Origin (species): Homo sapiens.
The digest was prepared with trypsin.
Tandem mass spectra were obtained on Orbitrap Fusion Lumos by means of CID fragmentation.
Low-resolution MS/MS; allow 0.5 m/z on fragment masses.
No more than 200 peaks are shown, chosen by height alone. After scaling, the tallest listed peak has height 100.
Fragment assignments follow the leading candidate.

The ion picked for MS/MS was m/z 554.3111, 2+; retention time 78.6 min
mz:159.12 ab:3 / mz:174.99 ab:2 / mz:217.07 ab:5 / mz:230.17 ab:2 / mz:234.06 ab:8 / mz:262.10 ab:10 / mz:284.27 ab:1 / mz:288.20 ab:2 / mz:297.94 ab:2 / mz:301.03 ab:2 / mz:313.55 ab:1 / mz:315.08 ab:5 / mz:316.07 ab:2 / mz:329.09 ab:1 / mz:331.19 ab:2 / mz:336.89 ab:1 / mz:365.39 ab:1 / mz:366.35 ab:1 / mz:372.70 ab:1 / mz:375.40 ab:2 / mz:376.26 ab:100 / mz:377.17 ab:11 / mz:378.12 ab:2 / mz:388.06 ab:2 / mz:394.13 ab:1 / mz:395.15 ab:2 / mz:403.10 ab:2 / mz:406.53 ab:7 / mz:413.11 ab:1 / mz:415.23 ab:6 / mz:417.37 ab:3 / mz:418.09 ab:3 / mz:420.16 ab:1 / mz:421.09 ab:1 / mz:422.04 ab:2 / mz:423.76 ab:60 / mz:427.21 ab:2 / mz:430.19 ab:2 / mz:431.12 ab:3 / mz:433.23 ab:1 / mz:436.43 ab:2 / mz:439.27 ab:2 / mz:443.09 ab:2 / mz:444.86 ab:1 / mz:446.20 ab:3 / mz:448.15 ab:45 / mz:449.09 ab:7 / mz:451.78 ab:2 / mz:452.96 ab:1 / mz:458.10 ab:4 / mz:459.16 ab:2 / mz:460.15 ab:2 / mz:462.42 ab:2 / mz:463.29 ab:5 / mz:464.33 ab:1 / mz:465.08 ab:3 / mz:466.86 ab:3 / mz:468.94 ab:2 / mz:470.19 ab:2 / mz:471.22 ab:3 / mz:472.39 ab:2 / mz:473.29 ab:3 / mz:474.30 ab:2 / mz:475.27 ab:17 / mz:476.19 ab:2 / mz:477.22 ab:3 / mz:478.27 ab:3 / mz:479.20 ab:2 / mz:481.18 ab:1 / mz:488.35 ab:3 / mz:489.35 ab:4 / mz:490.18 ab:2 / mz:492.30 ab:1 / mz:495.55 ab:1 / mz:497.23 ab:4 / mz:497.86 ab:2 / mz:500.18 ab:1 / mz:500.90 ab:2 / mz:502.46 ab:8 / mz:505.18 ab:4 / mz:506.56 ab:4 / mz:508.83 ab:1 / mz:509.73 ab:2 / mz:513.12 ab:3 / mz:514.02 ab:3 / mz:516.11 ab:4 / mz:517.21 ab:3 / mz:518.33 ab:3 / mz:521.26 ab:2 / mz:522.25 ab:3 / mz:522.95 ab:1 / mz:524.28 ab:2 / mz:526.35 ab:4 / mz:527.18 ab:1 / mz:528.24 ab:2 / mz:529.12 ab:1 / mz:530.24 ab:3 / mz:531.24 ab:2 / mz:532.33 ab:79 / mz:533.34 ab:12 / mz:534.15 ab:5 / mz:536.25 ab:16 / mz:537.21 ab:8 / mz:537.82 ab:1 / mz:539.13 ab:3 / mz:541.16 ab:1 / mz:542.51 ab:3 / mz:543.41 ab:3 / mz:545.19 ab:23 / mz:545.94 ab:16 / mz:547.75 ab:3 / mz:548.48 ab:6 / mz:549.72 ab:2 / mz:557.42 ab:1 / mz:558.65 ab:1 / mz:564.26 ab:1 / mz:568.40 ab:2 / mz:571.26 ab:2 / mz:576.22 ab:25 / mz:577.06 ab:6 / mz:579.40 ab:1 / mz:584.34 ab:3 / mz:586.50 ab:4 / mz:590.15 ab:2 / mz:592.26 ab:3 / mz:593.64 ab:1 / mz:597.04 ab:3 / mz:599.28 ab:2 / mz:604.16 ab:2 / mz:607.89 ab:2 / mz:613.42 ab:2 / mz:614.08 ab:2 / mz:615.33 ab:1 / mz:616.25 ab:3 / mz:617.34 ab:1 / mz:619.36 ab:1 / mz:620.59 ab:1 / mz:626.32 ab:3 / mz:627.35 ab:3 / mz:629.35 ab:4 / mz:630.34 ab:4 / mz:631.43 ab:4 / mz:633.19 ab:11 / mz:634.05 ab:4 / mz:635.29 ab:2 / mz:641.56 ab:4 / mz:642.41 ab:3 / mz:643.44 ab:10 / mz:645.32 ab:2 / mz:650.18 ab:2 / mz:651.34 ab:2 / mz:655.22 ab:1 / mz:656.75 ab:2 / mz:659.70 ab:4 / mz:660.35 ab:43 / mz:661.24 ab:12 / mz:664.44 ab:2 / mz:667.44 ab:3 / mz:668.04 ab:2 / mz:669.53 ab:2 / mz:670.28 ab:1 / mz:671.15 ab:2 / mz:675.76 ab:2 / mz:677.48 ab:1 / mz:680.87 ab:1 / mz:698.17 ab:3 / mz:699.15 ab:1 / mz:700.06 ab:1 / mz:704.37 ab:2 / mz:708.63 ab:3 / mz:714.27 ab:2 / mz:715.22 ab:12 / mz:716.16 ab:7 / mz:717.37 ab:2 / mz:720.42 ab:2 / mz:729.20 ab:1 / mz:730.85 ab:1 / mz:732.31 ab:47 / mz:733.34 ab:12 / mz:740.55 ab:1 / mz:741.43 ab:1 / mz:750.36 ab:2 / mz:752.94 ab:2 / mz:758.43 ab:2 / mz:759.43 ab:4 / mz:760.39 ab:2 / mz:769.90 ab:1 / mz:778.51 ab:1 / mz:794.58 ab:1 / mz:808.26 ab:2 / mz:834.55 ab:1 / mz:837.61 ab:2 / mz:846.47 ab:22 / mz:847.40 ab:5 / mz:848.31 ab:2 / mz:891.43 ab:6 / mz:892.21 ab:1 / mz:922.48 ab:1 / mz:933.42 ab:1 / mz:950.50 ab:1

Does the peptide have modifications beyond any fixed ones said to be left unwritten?
Yes, modified as follows: a TMT 6/10/11-plex tag on K7.

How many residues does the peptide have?
7 residues.

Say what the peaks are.
376.26 -> y1, 475.27 -> y2, 532.33 -> y3, 660.35 -> y4, 846.47 -> y5, 423.76 -> y5 2+, 262.10 -> b2, 448.15 -> b3, 576.22 -> b4, 633.19 -> b5, 732.31 -> b6, 643.44 -> y4-NH3, 430.19 -> b3-H2O, 431.12 -> b3-NH3, 616.25 -> b5-NH3, 714.27 -> b6-H2O, 715.22 -> b6-NH3, 234.06 -> a2, 545.19 -> precursor-H2O 2+, 159.12 -> imm W, 377.17 -> y1 iso1, 449.09 -> b3 iso1, 476.19 -> y2 iso1, 533.34 -> y3 iso1, 577.06 -> b4 iso1, 617.34 -> b5-NH3 iso1, 634.05 -> b5 iso1, 661.24 -> y4 iso1, 716.16 -> b6-NH3 iso1, 733.34 -> b6 iso1, 847.40 -> y5 iso1

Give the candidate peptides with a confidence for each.
NFWQGVK(tmt) [confident, 99%]